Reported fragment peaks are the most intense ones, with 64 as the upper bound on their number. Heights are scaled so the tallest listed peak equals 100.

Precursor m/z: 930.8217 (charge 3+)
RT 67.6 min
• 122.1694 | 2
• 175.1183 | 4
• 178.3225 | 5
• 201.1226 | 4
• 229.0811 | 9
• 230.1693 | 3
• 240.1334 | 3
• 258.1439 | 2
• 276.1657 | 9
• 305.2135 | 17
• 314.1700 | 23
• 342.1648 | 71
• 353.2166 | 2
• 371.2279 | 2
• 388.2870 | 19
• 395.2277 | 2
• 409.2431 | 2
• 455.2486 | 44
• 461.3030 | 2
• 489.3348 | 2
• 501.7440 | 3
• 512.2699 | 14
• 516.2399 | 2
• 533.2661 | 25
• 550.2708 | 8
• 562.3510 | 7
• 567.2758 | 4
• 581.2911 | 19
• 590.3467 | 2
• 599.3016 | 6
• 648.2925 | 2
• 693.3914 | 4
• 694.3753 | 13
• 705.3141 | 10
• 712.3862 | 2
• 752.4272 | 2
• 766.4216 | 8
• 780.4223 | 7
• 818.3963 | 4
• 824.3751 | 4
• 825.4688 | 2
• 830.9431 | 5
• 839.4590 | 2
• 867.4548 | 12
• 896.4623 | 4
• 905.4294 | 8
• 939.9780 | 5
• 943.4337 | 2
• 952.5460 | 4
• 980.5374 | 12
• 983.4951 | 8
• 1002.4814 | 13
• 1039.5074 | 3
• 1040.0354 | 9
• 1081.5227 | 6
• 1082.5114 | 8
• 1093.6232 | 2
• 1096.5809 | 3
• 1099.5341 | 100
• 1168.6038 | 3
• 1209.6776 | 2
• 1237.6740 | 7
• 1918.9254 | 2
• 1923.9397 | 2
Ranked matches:
  [Acetyl]-ADLLGSILSSMEK[TMTpro]PPSLGDQETR (0.99)
Modifications: acetylation on the N-terminus and a TMTpro tag on K13; Precursor mass error: -0.3 ppm; Bond coverage: 20 of 22; Protein's organism: Homo sapiens
Fragment assignments: y(1) = 175.12, y(2) = 276.17, y(4) = 533.27, y(5) = 648.29, y(6) = 705.31, y(7) = 818.40, y(8) = 905.43, y(9) = 1002.48, y(9)++ = 501.74, y(10) = 1099.53, y(10)++ = 550.27, y(11)++ = 766.42, y(12)++ = 830.94, y(13)++ = 896.46, y(14)++ = 939.98, y(15)++ = 983.50, y(16)++ = 1040.04, y(17)++ = 1096.58, y(19)++ = 1168.60, b(2) = 229.08, b(3) = 342.16, b(4) = 455.25, b(5) = 512.27, b(6) = 599.30, b(7) = 712.39, b(8) = 825.47, y(4)-NH3 = 516.24, y(10)-H2O = 1081.52, y(10)-NH3 = 1082.51, b(6)-H2O = 581.29, b(7)-H2O = 694.38, a(3) = 314.17, internal SI = 201.12, internal LGS-H2O = 240.13, internal LGS = 258.14, internal LLGS = 371.23, internal PPSL = 395.23, internal EK[TMTpro] = 562.35, internal PPSLGD = 567.28, internal MEK[TMTpro] = 693.39, internal SMEK[TMTpro] = 780.42, whole tag = 305.21

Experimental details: The material is from Homo sapiens. The sample: strain: SK-N-BE(2)C; material: cells; medium: DMEM with 10% fetal bovine serum; mixed conditions: Regorafenib vs DMSO vehicle, DHODH shRNA knockdown vs LacZ control; fraction: fraction 7. Protease used: trypsin. Instrument = Orbitrap Fusion Lumos; fragmentation = HCD.